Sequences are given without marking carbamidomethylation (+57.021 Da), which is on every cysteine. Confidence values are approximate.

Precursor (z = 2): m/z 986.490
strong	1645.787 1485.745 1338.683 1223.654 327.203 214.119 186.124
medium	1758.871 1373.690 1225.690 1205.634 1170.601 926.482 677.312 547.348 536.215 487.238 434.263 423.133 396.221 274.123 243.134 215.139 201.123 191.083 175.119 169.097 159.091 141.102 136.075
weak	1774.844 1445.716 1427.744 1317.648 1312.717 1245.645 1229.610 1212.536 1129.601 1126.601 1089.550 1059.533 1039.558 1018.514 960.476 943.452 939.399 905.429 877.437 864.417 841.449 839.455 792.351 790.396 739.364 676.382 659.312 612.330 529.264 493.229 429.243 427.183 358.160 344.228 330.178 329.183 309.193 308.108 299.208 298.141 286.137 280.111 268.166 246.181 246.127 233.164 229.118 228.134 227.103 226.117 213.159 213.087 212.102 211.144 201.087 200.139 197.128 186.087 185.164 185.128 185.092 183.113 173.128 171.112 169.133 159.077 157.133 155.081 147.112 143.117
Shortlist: {"NVLCFDPSLSYEISTVK": "99%"}
Modified residues: only the fixed ones; Calculated monoisotopic mass: 1970.9659 Da; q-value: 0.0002; Protein match: AIM24 family protein (SRIMR7_08645, A0ABY3YVZ0); Position in protein: 109-125; Protein's organism: Streptomyces rimosus; Measured neutral mass: 1970.965 Da; Residues the ladder does not order: N1-V2, S14-T15
Labelled peaks:
136.075	immonium Y
147.112	y1
173.128	internal-SL-CO
183.113	internal-SL-H2O
185.092	internal-PS
185.164	internal-VL-CO
186.124	a2
201.123	internal-SL
213.087	internal-DP
213.159	internal-VL
214.119	b2
215.139	internal-EI-CO
243.134	internal-EI
246.127	internal-LC-CO
246.181	y2
274.123	internal-LC
280.111	internal-CF-CO
299.208	a3
308.108	internal-CF
309.193	b3-H2O
327.203	b3
423.133	internal-CFD
434.263	y4
487.238	b4
493.229	internal-LSYE
536.215	internal-LCFD
547.348	y5
612.330	y11^2+
676.382	y6
677.312	internal-PSLSYE
839.455	y7
926.482	y8
1039.558	y9
1126.601	y10
1205.634	y11-H2O
1223.654	y11
1338.683	y12
1485.745	y13
1645.787	y14
1758.871	y15

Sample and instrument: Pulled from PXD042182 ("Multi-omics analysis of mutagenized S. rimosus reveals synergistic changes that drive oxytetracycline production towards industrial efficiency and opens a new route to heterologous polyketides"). The sample was obtained from Streptomyces rimosus subsp. rimosus. Sample details: material: cells. Digestion was done with trypsin. Tandem mass spectra were obtained on Q Exactive HF. Multiply charged fragments may be listed at their singly charged m/z, since the data were charge-deconvoluted.